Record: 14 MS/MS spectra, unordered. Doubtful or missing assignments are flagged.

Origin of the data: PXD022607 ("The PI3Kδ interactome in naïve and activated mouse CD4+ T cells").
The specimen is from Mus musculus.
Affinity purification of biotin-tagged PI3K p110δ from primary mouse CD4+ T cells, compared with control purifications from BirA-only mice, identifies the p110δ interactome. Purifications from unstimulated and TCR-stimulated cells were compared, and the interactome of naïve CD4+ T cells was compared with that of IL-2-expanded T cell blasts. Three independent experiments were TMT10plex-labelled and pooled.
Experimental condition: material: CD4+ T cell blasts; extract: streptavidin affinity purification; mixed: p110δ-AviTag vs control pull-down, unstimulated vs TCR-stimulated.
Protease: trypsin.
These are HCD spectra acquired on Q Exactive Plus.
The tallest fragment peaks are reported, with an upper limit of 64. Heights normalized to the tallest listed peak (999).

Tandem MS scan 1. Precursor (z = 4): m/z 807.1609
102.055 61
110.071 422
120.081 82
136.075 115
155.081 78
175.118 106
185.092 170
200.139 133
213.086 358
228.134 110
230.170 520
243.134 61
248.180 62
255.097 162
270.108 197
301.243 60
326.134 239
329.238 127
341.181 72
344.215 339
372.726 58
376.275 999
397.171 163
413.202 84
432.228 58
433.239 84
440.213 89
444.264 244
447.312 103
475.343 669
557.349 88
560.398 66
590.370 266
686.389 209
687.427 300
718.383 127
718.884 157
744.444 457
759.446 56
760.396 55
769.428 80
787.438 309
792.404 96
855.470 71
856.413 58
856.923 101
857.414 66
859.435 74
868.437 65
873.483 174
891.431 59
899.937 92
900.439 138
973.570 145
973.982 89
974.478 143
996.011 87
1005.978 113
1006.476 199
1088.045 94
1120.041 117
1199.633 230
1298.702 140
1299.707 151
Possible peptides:
1) (+229.16)-VDLETPSLDVHM(+15.99)ESPDIN(+0.98)IEGPDVK(+229.16) via the M+1 peak: fair, 75%
2) (+229.16)-VDLETPSLDVHM(+15.99)ESPDINIEGPDVK(+229.16) via the M+2 peak: speculative, 15%
Protein: AHNAK nucleoprotein (Ahnak, E9Q616)
Observed mass: 3224.614 Da (M+1 peak)
Annotated peaks (top candidate):
376.275: y1+
475.343: y2+
230.170: cleaved tag
744.444: y5+
110.071: imm(H)
213.086: int PD
344.215: y4++
787.438: b5+
687.427: y4+
590.370: y3+
444.264: b2+
1199.633: b9+
686.389: b4+
1006.476: b16++ isotope
270.108: int GPD
873.483: y6+
185.092: int PS
718.884: b11++ isotope
1299.707: b10+ isotope
1298.702: b10+
900.439: b14++ isotope
718.383: b11++
329.238: b1+
1120.041: b18++
1005.978: b16++
899.937: b14++
557.349: b3+
413.202: int PSLD
769.428: b5-H2O+
155.081: int GP
855.470: y6-H2O+
102.055: imm(E)
243.134: int LE
301.243: a1+
372.726: y5++
759.446: a5+

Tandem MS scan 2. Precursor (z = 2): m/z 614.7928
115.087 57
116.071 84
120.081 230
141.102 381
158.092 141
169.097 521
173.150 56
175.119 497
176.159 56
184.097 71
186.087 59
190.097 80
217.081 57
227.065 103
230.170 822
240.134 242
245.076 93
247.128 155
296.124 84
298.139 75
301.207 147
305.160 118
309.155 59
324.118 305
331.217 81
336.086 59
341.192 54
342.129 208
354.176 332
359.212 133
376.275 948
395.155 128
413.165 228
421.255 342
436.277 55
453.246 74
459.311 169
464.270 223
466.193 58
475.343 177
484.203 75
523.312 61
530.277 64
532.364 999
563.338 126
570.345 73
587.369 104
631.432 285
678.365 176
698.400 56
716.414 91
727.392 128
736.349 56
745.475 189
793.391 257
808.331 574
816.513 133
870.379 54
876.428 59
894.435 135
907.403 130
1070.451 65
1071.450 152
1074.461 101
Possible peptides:
1) (+229.16)-ENGM(+31.99)DVFR: good, 90%
PTMs: a TMT 6/10/11-plex tag on the N-terminus and dioxidation on M4
Chemical formula: C48[13C]4H82N13[15N]O18S
Observed mass: 1227.571 Da
Residues the ladder does not order: N2-G3, M4-D5
Annotated peaks:
230.170: cleaved tag
808.331: b5+
175.119: y1+
421.255: y3+
120.081: imm(F)
158.092: y1-NH3+
359.212: b1+
907.403: b6+
305.160: y2-NH3+
331.217: a1+
530.277: b3+
870.379: y7+

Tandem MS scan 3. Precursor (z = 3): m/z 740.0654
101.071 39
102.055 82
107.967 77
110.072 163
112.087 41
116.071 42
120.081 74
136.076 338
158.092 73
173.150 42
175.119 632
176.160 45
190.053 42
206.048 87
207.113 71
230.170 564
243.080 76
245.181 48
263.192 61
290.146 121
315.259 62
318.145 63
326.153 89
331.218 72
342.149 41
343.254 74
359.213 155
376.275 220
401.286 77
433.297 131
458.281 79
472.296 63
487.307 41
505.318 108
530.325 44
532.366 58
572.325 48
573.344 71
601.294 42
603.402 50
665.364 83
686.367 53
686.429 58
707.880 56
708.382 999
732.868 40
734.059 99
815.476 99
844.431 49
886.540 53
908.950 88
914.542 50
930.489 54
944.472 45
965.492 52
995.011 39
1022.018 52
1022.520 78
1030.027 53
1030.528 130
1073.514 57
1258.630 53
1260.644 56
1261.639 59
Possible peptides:
1) (+229.16)-EVNNQEEK(+229.16)EEELLR via the M+1 peak: firm, 99%
PTMs: a TMT 6/10/11-plex tag on the N-terminus and a TMT 6/10/11-plex tag on K8
Chemical formula: C88[13C]8H159N23[15N]2O34
Protein: BRCA1-A complex subunit RAP80 (Uimc1, Q5U5Q9)
Observed mass: 2217.174 Da (M+1 peak)
Residues the ladder does not order: Q5-E7, K8-E10
Annotated peaks:
175.119: y1+
230.170: cleaved tag
359.213: b1+
734.059: precursor-NH3+++
908.950: b11++
102.055: imm(E)
458.281: b2+
401.286: y3+
158.092: y1-NH3+
331.218: a1+
573.344: y7++
686.367: b4+
965.492: b12++
844.431: b10++
572.325: b3+
530.325: y4+
112.087: imm(R-NH3)
101.071: imm(Q)

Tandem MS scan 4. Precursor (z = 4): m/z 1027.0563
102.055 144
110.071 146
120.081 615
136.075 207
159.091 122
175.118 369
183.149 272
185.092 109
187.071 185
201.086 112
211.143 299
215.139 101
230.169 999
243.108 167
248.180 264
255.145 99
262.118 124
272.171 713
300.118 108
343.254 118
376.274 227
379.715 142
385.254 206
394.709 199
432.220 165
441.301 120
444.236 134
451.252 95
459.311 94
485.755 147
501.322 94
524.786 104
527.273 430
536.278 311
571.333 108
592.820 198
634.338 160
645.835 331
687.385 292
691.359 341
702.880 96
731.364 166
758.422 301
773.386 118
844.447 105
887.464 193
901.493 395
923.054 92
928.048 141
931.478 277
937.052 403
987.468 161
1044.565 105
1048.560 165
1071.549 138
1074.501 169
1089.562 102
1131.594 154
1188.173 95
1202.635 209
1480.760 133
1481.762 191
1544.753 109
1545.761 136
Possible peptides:
1) (+229.16)-LSAGEAETTLLVTK(+229.16)PLYELGQNDASLSLC(+57.02)WLPR via the M+1 peak: good, 95%
PTMs: a TMT 6/10/11-plex tag on the N-terminus, a TMT 6/10/11-plex tag on K14 and carbamidomethylation on C29
Chemical formula: C178[13C]8H301N43[15N]2O56S
Protein: GATOR2 complex protein MIOS (Mios, Q8VE19)
Observed mass: 4104.196 Da (M+1 peak)
Residues the ladder does not order: S2-A3, G4-E5, L11-K14, P15-E18, L19-A24
Annotated peaks:
230.169: cleaved tag
272.171: y2+
937.052: b14++
175.118: y1+
758.422: b6+
687.385: b5+
931.478: y7+
1202.635: b10+
136.075: imm(Y)
385.254: y3+
592.820: y10-H2O++
887.464: b7+
731.364: y5+
1131.594: y9+
102.055: imm(E)
928.048: b14-H2O++
1071.549: b9-H2O+
159.091: imm(W)
343.254: b1+
571.333: y4+
1044.565: y8+
844.447: y6+
1089.562: b9+
255.145: y2-NH3+
1188.173: b18++
501.322: b3+

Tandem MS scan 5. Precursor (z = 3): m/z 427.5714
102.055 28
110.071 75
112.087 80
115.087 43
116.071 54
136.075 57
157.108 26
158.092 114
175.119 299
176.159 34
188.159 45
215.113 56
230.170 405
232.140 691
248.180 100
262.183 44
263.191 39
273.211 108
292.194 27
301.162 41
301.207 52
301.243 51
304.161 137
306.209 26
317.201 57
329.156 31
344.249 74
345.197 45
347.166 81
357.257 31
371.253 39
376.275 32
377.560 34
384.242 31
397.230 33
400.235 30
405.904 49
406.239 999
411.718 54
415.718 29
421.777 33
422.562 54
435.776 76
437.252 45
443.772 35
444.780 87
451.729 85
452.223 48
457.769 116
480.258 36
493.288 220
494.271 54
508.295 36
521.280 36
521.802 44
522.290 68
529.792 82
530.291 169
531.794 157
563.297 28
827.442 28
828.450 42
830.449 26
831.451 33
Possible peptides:
1) (+229.16)-AM(+15.99)K(+229.16)EN(+0.98)GR: firm, 98%
PTMs: a TMT 6/10/11-plex tag on the N-terminus, oxidation on M2, a TMT 6/10/11-plex tag on K3 and deamidation on N5
Chemical formula: C47[13C]8H95N13[15N]2O17S
Observed mass: 1279.692 Da
Residues the ladder does not order: M2-E4
Annotated peaks:
406.239: precursor-CH4SO+++
232.140: y2+
230.170: cleaved tag
175.119: y1+
158.092: y1-NH3+
273.211: a1+
347.166: y3+
112.087: imm(R-NH3)
215.113: y2-NH3+
301.207: b1+
384.242: b2-CH4SO+
329.156: y3-H2O+
102.055: imm(E)
157.108: y1-H2O+

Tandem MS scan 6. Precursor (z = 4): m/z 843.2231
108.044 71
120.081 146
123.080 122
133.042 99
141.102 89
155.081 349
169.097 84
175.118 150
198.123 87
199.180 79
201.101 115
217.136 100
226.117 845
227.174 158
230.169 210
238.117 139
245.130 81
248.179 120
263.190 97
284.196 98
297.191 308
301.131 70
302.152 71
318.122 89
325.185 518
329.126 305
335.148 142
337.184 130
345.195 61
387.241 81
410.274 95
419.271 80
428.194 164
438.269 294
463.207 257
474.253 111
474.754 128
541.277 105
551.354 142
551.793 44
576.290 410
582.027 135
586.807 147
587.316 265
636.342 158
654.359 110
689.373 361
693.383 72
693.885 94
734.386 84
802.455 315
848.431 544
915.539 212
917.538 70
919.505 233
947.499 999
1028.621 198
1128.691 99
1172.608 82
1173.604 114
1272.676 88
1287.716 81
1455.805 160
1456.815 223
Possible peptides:
1) (+229.16)-DLEFGGVPGAVLIMLGLPAC(+57.02)VLLLLLQC(+57.02)R via the M+3 peak: firm, 99%
PTMs: a TMT 6/10/11-plex tag on the N-terminus, carbamidomethylation on C20 and carbamidomethylation on C28
Chemical formula: C151[13C]4H261N36[15N]O39S3
Protein: Delta(14)-sterol reductase LBR (Lbr, Q3U9G9)
Observed mass: 3368.863 Da (M+3 peak)
Residues the ladder does not order: L2-E3, P8-A10, V11-L17, P18-A19, C20-V21
Annotated peaks:
947.499: b7+
226.117: int PGA
848.431: b6+
325.185: int VPGA
576.290: y4+
689.373: y5+
802.455: y6+
329.126: int PAC(+57.02)
438.269: int PGAVL
587.316: b3+
463.207: y3+
919.505: a7+
1456.815: y12+ isotope
915.539: y7+
230.169: cleaved tag
1028.621: y8+
428.194: int PAC(+57.02)V
1455.805: y12+
175.118: y1+
120.081: imm(F)
335.148: y2+
551.354: int PGAVLI
1173.604: b10+ isotope
654.359: int PAC(+57.02)VLL
541.277: int PAC(+57.02)VL
133.042: imm(C(cam))
284.196: int AVL
318.122: y2-NH3+
734.386: b4+
1172.608: b10+
1287.716: y10+
302.152: int MLG
345.195: b1+

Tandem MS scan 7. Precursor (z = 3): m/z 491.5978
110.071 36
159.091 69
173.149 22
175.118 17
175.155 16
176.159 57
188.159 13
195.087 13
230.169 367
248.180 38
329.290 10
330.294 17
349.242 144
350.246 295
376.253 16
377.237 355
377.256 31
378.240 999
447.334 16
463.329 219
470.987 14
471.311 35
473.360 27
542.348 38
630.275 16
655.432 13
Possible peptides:
1) (+229.16)-LGAALWGHTC(+57.02)R via the M+2 peak: fair, 75%
Observed mass: 1471.772 Da (M+2 peak)
Annotated peaks:
230.169: cleaved tag
159.091: imm(W)
542.348: b4+
110.071: imm(H)
471.311: b3+
175.118: y1+
630.275: y5+
655.432: b5+

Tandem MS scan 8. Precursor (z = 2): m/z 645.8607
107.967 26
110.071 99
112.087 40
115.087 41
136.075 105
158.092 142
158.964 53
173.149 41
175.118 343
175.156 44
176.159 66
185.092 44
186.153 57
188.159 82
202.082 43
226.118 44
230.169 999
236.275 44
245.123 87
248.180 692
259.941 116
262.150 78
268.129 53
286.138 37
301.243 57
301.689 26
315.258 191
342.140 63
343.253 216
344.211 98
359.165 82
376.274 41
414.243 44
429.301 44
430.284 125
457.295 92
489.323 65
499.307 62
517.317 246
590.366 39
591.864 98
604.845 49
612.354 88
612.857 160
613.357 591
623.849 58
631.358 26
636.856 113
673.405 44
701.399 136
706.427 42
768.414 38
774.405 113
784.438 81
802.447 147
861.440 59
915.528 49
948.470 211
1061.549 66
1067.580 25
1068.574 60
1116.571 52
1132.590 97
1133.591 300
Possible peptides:
1) (+229.16)-LSSP(+15.99)ATLNSR: fair, 75%
Observed mass: 1289.707 Da
Annotated peaks:
230.169: cleaved tag
175.118: y1+
517.317: b3+
343.253: b1+
948.470: y9+
315.258: a1+
802.447: b6+
158.092: y1-NH3+
701.399: b5+
430.284: b2+
774.405: y7+
636.856: precursor-H2O++
612.354: b4-H2O+
245.123: y2-NH3+
359.165: y3-NH3+
784.438: b6-H2O+
262.150: y2+
489.323: a3+
499.307: b3-H2O+
861.440: y8+
268.129: int P(+15.99)AT-H2O
915.528: b7+
673.405: a5+
112.087: imm(R-NH3)
286.138: int P(+15.99)AT

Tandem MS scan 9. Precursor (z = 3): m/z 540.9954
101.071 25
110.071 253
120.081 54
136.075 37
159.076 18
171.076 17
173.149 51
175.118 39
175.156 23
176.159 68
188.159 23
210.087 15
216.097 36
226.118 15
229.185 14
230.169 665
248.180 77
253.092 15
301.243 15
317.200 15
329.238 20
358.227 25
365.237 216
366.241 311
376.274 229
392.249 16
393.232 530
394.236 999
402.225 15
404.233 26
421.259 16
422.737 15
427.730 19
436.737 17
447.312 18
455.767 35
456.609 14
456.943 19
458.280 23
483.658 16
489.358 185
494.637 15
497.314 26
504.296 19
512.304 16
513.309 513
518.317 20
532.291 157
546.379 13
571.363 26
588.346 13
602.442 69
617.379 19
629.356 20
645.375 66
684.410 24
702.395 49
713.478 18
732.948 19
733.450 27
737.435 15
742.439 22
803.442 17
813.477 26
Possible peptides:
1) (+229.16)-SSQIGTSQLLK(+229.16) via the M+1 peak: firm, 99%
PTMs: a TMT 6/10/11-plex tag on the N-terminus and a TMT 6/10/11-plex tag on K11
Chemical formula: C65[13C]8H128N16[15N]2O22
Protein: KAT8 regulatory NSL complex subunit 3 (Kansl3, A2RSY1)
Observed mass: 1619.964 Da (M+1 peak)
Residues the ladder does not order: S7-Q8
Annotated peaks:
230.169: cleaved tag
376.274: y1+
489.358: y2+
532.291: b3+
602.442: y3+
645.375: b4+
702.395: b5+
404.233: b2+
101.071: imm(Q)
504.296: a3+
617.379: a4+
713.478: y4-NH3+
803.442: b6+
317.200: b1+

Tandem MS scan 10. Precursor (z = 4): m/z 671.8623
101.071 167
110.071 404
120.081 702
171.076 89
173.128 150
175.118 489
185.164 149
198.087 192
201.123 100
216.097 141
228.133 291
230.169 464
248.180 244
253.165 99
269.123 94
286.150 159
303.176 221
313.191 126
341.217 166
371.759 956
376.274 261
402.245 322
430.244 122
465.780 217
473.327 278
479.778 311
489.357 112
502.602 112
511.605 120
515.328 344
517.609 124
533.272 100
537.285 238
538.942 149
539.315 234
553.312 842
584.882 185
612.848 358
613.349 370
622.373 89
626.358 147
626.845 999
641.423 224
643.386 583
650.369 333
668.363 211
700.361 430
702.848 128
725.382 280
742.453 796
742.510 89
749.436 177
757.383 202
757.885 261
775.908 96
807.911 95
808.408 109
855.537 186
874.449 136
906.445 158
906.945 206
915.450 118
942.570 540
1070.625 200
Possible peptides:
1) (+229.16)-KSEREVFFM(+15.99)NTQSIVQLVQR: fair, 70%
2) K(+229.16)SEREVFFM(+15.99)NTQSIVQLVQR: speculative, 25%
Protein: Acetyl-CoA carboxylase 1 (Acaca, Q5SWU9)
Observed mass: 2683.420 Da
Annotated peaks (top candidate):
626.845: b8++
553.312: b7++
742.453: y6+
120.081: imm(F)
643.386: y5+
942.570: y8+
175.118: y1+
230.169: cleaved tag
700.361: b9++
515.328: y4+
402.245: y3+
479.778: b6++
228.133: int VQ
757.885: b10++ isotope
303.176: y2+
906.945: b13-NH3++
757.383: b10++
1070.625: y9+
198.087: int NT-H2O
855.537: y7+
101.071: imm(Q)
341.217: int IVQ
286.150: y2-NH3+
906.445: b13-H2O++
173.128: int SI-CO
538.942: b11+++
626.358: y5-NH3+
216.097: int NT
430.244: b5++
915.450: b13++
808.408: b11++ isotope
201.123: int SI
807.911: b11++

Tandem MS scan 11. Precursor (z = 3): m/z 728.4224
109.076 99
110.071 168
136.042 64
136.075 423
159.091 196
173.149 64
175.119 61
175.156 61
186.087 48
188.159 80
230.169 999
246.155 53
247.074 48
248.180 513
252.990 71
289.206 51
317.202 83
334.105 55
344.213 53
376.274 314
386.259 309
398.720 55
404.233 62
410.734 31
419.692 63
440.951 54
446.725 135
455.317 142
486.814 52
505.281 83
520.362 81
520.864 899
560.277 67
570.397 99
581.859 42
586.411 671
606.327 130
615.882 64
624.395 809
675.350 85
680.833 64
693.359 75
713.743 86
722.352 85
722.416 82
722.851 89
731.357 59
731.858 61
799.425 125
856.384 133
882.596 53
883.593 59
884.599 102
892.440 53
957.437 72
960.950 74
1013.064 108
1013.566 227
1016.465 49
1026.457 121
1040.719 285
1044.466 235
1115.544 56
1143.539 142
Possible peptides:
1) (+229.16)-SSTTSM(+31.99)TSVPK(+229.16)PLK(+229.16): good, 90%
PTMs: a TMT 6/10/11-plex tag on the N-terminus, dioxidation on M6, a TMT 6/10/11-plex tag on K11 and a TMT 6/10/11-plex tag on K14
Chemical formula: C86[13C]12H170N19[15N]3O30S
Protein: 26S proteasome non-ATPase regulatory subunit 2 (Psmd2, Q8VDM4)
Observed mass: 2182.245 Da
Residues the ladder does not order: P10-K11, P12-L13
Annotated peaks:
230.169: cleaved tag
520.864: y5++
586.411: y3+
376.274: y1+
1040.719: y5+
1044.466: b8+
1143.539: b9+
856.384: b6+
606.327: b4+
799.425: b11++
1026.457: b8-H2O+
570.397: y6++
675.350: b5-H2O+
505.281: b3+
317.202: b1+
722.416: precursor-H2O+++
693.359: b5+
957.437: b7+
404.233: b2+
1115.544: a9+
289.206: a1+

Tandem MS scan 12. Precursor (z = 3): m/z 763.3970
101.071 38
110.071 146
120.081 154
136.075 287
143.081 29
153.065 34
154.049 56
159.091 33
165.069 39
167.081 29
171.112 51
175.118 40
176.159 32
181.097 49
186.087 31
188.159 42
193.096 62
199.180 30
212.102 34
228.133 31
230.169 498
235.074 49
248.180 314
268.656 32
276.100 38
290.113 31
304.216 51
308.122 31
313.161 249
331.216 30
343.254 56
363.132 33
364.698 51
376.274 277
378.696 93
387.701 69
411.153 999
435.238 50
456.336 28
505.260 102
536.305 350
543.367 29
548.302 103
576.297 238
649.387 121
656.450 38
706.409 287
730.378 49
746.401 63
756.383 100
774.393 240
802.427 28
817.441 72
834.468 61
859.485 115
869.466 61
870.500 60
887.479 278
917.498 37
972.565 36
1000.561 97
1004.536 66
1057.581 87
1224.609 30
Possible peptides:
1) (+229.16)-GW(+31.99)APTLIGYSM(+15.99)QGLC(+57.02)K(+229.16): good, 90%
PTMs: a TMT 6/10/11-plex tag on the N-terminus, dioxidation on W2, oxidation on M11, carbamidomethylation on C15 and a TMT 6/10/11-plex tag on K16
Chemical formula: C96[13C]8H164N22[15N]2O29S2
Protein: Solute carrier family 25 member 3 (Slc25a3, Q8VEM8)
Observed mass: 2287.169 Da
Residues the ladder does not order: G1-W2, P4-T5, Y9-M11
Annotated peaks:
230.169: cleaved tag
536.305: y2+
136.075: imm(Y)
706.409: y4+
887.479: b6+
376.274: y1+
774.393: b5+
576.297: b3+
649.387: y3+
859.485: a6+
548.302: a3+
505.260: b2+
756.383: b5-H2O+
1000.561: b7+
1057.581: b8+
817.441: y5-NH3+
1004.536: y7-CH4SO+
746.401: a5+
869.466: b6-H2O+
834.468: y5+
171.112: int IG
235.074: int SM(+15.99)
101.071: imm(Q)
276.100: int M(+15.99)Q
917.498: y6-CH4SO+
972.565: a7+
363.132: int SM(+15.99)Q
159.091: imm(W)
268.656: y2++
186.087: int QG
308.122: int GYS
290.113: int W(+31.99)A

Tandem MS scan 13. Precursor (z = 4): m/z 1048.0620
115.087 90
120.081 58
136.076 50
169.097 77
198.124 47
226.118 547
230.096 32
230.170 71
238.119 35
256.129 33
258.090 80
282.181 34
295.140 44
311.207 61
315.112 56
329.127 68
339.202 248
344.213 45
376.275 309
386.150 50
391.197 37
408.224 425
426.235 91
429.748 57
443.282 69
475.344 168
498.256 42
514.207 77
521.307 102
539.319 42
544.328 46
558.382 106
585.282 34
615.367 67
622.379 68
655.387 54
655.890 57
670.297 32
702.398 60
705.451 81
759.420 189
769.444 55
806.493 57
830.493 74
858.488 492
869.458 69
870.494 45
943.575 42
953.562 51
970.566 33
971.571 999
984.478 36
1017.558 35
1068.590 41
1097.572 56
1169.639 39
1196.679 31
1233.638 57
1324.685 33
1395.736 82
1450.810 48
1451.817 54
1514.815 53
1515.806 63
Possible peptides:
1) (+229.16)-NVTASGVIPQISLIMGPC(+57.02)AGGAVYSPALTDFTFM(+15.99)VK(+229.16) via the M+2 peak: good, 90%
PTMs: a TMT 6/10/11-plex tag on the N-terminus, carbamidomethylation on C18, oxidation on M34 and a TMT 6/10/11-plex tag on K36
Chemical formula: C183[13C]8H306N42[15N]2O54S3
Protein: Propionyl-CoA carboxylase beta chain, mitochondrial (Pccb, Q99MN9)
Observed mass: 4188.219 Da (M+2 peak)
Residues the ladder does not order: P9-Q10, I11-S25, P26-L28, T29-D30
Annotated peaks:
971.571: b8+
226.118: int PQ
858.488: b7+
376.275: y1+
339.202: int IPQ
759.420: b6+
475.344: y2+
558.382: y3-CH4SO+
426.235: int PQIS
705.451: y4-CH4SO+
258.090: int PC(+57.02)
514.207: int PC(+57.02)AGGA
169.097: int PA
830.493: a7+
230.170: cleaved tag
443.282: b2+
329.127: int PC(+57.02)A
622.379: y3+
615.367: b4+
1515.806: y11+ isotope
702.398: b5+
120.081: imm(F)
806.493: y5-CH4SO+
1233.638: y8+
315.112: int GPC(+57.02)
769.444: y4+
1451.817: y11-CH4SO+ isotope
1514.815: y11+
953.562: b8-H2O+
136.076: imm(Y)
386.150: int GPC(+57.02)A
1450.810: y11-CH4SO+
198.124: int PQ-CO
544.328: b3+
344.213: b1+
870.494: y5+
539.319: int PQISL
943.575: a8+
498.256: int PALTD
1068.590: y7-CH4SO+
1169.639: y8-CH4SO+
391.197: int GAVY
1017.558: y6+
238.119: int SPA-H2O
282.181: int PAL
256.129: int SPA
230.096: int PC(+57.02)-CO
1196.679: b10+

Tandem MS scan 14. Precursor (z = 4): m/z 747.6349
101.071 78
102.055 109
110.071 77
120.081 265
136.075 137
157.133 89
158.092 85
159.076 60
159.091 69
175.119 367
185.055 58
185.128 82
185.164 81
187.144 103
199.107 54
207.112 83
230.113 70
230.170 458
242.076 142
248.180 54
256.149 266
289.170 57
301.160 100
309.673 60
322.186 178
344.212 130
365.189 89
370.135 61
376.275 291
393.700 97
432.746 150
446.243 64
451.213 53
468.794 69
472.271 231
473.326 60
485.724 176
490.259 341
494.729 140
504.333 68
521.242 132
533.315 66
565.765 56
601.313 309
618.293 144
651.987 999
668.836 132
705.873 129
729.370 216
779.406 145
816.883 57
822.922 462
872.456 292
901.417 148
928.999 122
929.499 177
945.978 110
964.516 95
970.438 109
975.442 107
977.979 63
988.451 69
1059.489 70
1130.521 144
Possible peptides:
1) (+229.16)-NQEQGDSAALVSFSEEEK(+229.16)YQLR via the M+1 peak: firm, 99%
PTMs: a TMT 6/10/11-plex tag on the N-terminus and a TMT 6/10/11-plex tag on K18
Chemical formula: C123[13C]8H206N32[15N]2O45
Protein: Protein SHQ1 homolog (Shq1, Q7TMX5)
Observed mass: 2986.510 Da (M+1 peak)
Residues the ladder does not order: G5-D6, S14-E16, K18-L21
Annotated peaks:
822.922: y11++
230.170: cleaved tag
175.119: y1+
601.313: b3+
872.456: y12++
120.081: imm(F)
472.271: b2+
729.370: b4+
929.499: y13++ isotope
901.417: b6+
779.406: y10++
1130.521: b9+
136.075: imm(Y)
344.212: b1+
705.873: y9++
928.999: y13++
970.438: b7-H2O+
102.055: imm(E)
964.516: y14++
158.092: y1-NH3+
101.071: imm(Q)
230.113: int SAA
1059.489: b8+
468.794: y5++
988.451: b7+
533.315: y6++